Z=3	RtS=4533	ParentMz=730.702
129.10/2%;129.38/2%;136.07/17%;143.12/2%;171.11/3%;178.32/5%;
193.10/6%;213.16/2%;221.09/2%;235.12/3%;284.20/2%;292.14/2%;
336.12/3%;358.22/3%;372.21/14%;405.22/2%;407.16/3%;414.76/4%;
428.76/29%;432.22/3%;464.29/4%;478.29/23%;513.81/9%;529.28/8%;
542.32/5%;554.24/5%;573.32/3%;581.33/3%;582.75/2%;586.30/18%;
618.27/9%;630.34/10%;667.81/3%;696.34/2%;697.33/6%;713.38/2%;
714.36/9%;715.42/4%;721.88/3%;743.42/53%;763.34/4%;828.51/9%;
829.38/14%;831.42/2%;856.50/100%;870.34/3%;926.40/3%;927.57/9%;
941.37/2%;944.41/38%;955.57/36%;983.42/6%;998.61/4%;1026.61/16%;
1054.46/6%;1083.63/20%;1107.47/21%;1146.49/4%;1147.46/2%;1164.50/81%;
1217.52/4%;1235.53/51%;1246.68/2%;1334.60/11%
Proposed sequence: RPYGVGLLVAGYDDQGPHLY, probability 99%
Modified residues: none
Molecular formula: C101H148N26O29
Calculated mass: 2189.0906 Da
Explained intensity: 93%
Cleavages seen: 13 of 19
Neutral mass: 2189.084 Da
Termini: one end was not made by the enzyme
Ions assigned:
m/z 136.07: immonium Y
m/z 143.12: int(GL-CO)
m/z 171.11: int(GL)
m/z 193.10: int(YG-CO)
m/z 213.16: int(LV)
m/z 221.09: int(YG)
m/z 235.12: int(PH)
m/z 284.20: int(GLL)
m/z 336.12: int(GYD)
m/z 372.21: b(7)++
m/z 405.22: int(GPHL)
m/z 407.16: int(AGYD)
m/z 428.76: b(8)++
m/z 432.22: y(3)+
m/z 478.29: b(9)++
m/z 513.81: b(10)++
m/z 529.28: y(4)+
m/z 542.32: b(11)++
m/z 554.24: y(9)++
m/z 573.32: b(5)+
m/z 582.75: y(10)++
m/z 586.30: y(5)+
m/z 618.27: y(11)++
m/z 630.34: b(6)+
m/z 667.81: y(12)++
m/z 697.33: y(6)-NH3+
m/z 714.36: y(6)+
m/z 715.42: a(7)+
m/z 743.42: b(7)+
m/z 828.51: a(8)+
m/z 829.38: y(7)+
m/z 831.42: b(16)++
m/z 856.50: b(8)+
m/z 926.40: y(8)-H2O+
m/z 927.57: a(9)+
m/z 944.41: y(8)+
m/z 955.57: b(9)+
m/z 998.61: a(10)+
m/z 1026.61: b(10)+
m/z 1083.63: b(11)+
m/z 1107.47: y(9)+
m/z 1146.49: y(10)-H2O+
m/z 1147.46: y(10)-NH3+
m/z 1164.50: y(10)+
m/z 1217.52: y(11)-H2O+
m/z 1235.53: y(11)+
m/z 1334.60: y(12)+

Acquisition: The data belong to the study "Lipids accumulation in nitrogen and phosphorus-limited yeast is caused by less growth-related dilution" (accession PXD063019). Species in the dataset: Yarrowia lipolytica and Rhodotorula toruloides. Sample conditions: strain: IFO0880; material: cells; method: label-free data-dependent acquisition, Orbitrap Fusion Lumos. Proteins were digested with trypsin. Dissociation method: HCD.